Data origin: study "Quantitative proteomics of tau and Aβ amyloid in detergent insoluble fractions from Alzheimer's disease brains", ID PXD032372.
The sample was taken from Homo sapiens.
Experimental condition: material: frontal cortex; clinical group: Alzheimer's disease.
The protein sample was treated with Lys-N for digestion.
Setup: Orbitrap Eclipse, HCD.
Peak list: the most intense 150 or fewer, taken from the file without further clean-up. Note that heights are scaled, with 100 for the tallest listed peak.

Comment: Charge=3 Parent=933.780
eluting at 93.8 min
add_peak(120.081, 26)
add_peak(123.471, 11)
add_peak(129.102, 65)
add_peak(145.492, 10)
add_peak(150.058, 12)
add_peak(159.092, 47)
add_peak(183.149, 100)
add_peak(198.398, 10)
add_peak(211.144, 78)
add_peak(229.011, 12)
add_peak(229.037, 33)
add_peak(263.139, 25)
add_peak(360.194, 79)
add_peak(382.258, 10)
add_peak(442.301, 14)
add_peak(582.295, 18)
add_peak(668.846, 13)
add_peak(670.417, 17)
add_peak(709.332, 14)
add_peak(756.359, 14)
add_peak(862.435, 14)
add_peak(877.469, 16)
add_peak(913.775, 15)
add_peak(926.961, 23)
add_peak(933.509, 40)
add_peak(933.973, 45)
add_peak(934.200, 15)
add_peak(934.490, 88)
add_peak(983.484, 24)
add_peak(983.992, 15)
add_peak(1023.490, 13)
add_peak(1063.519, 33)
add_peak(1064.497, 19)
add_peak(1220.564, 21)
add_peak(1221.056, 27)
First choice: KLTVIDTPGFGDHINNENC(+57.02)WQPIM
Est. probability: 90%
PTMs: carbamidomethylation on C19
Calculated mass: 2798.3156 Da
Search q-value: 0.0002
Organism: Homo sapiens
Observed mass: 2798.318 Da
Residues whose order the peaks leave open: K1-V4, I5-D6, T7-N18, C19-Q21
Peak annotations: 120.081 (imm F); 150.058 (y1+); 159.092 (imm W); 263.139 (y2+); 360.194 (y3+); 442.301 (b4+); 670.417 (b6+); 983.484 (b18++); 983.992 (b18++ iso1); 1220.564 (b21++); 1221.056 (b21++ iso1)